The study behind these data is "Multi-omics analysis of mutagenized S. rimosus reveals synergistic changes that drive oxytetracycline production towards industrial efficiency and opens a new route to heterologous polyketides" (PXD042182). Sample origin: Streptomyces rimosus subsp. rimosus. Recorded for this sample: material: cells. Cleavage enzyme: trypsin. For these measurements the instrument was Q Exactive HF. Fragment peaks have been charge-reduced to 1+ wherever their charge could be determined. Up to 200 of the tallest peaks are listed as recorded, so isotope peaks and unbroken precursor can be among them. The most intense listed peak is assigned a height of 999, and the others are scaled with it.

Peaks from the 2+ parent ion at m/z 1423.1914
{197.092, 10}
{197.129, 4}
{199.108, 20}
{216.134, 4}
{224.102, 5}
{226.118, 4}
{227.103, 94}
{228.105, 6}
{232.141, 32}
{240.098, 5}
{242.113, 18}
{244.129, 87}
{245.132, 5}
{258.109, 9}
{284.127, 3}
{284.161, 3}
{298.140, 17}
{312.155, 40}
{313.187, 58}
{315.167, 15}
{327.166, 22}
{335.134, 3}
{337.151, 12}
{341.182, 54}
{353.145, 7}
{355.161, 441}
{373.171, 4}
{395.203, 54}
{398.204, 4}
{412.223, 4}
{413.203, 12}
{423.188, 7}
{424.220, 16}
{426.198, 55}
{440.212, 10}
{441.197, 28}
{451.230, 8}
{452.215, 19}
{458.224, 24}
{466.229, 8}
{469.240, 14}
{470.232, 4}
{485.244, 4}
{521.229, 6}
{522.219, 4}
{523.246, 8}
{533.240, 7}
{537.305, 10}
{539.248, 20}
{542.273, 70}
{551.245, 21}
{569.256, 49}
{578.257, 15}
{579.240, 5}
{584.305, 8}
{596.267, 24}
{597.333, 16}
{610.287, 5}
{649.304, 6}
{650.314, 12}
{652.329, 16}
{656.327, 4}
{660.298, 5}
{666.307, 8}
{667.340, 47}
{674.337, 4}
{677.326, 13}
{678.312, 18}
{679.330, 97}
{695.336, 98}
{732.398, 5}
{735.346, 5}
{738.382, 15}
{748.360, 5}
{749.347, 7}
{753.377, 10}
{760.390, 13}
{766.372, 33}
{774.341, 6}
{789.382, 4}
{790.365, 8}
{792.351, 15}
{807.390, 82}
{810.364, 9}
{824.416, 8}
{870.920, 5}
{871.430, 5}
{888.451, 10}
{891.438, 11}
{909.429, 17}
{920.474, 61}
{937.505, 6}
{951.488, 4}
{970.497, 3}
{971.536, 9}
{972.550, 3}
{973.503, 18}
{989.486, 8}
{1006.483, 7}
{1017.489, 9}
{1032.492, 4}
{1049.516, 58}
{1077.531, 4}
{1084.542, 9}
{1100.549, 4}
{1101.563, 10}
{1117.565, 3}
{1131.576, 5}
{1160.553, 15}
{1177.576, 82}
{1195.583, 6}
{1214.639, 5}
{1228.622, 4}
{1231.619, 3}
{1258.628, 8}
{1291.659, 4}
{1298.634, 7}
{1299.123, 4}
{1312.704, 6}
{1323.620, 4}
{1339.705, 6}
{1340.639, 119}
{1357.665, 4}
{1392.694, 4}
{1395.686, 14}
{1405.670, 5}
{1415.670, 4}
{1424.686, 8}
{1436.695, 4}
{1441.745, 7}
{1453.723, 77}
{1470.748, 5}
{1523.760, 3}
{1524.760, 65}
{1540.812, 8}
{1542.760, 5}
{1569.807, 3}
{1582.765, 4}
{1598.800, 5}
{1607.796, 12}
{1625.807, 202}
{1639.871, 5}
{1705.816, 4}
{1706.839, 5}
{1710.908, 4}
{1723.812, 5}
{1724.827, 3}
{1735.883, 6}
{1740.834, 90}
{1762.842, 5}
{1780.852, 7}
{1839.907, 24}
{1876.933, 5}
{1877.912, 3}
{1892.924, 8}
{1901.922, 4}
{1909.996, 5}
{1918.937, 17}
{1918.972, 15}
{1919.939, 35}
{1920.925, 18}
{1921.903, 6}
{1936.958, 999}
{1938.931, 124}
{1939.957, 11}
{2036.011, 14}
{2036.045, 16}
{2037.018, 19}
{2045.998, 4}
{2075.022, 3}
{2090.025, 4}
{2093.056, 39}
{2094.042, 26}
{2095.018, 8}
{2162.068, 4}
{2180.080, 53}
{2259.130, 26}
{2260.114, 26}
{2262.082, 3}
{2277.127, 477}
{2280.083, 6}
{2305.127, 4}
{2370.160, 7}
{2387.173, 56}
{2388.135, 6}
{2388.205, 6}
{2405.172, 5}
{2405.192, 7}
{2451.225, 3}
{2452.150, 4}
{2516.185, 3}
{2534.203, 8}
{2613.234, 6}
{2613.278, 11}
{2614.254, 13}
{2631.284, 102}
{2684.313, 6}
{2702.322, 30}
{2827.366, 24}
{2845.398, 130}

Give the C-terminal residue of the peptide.
R, that is, arginine.

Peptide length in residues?
Length: 25 residues.

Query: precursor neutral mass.
Mass (neutral) 2844.368 Da, computed as (m/z − 1.00728) × 2.

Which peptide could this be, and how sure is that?
1. (ac)-TAPEQPSGVPVDTALYQEIQHFYGR (confidence 0.99)

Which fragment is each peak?
1936.96 (y16) | 2277.13 (y20) | 355.16 (int PEQ) | 1625.81 (y13) | 1340.64 (y10) | 2631.28 (y23) | 679.33 (y5) | 227.10 (int PE) | 1740.83 (y14) | 244.13 (int SGV) | 1177.58 (y9) | 807.39 (y6) | 1453.72 (y11) | 542.27 (y4) | 1524.76 (y12) | 920.47 (y7) | 1049.52 (y8) | 2387.17 (y21-H2O) | 426.20 (int APEQ) | 341.18 (int PSGV) | 395.20 (y3) | 2180.08 (y19) | 569.26 (b5) | 312.16 (b3) | 2093.06 (y18) | 1919.94 (y16-NH3) | 232.14 (y2) | 2702.32 (y24) | 441.20 (b4) | 2094.04 (y18+i) | 2259.13 (y20-H2O) | 596.27 (int PEQPSG) | 1839.91 (y15) | 551.25 (b5-H2O) | 539.25 (int PEQPS) | 199.11 (int PE-CO) | 452.22 (int PEQP) | 2037.02 (y17+i) | 242.11 (int PSG) | 1918.94 (y16-H2O) | 909.43 (b9) | 298.14 (int APE) | 792.35 (b8-H2O) | 1160.55 (y9-NH3) | 2036.01 (y17) | 337.15 (int PEQ-H2O) | 413.20 (a4) | 1607.80 (y13-H2O) | 2613.28 (y23-H2O) | 197.09 (b2-H2O) | 537.31 (int PSGVPV) | 810.36 (b8) | 258.11 (int EQ) | 666.31 (b6) | 790.37 (y6-NH3) | 2405.19 (y21) | 1006.48 (b10) | 423.19 (b4-H2O) | 228.11 (int PE+i) | 2684.31 (y24-H2O) | 240.10 (int EQ-H2O) | 224.10 (int PSG-H2O) | 245.13 (int SGV+i) | 1723.81 (y14-NH3) | 870.92 (y14^2) | 1032.49 (y8-NH3) | 1323.62 (y10-NH3) | 226.12 (int QP) | 2162.07 (y19-H2O) | 1436.70 (y11-NH3) | 197.13 (int VP) | 284.16 (a3) | 2075.02 (y18-H2O) | 1724.83 (y14-NH3+i)

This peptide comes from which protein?
SnoaL-like domain-containing protein (SRIMR7_02430, A0ABY3YUI3), residues 2 to 26.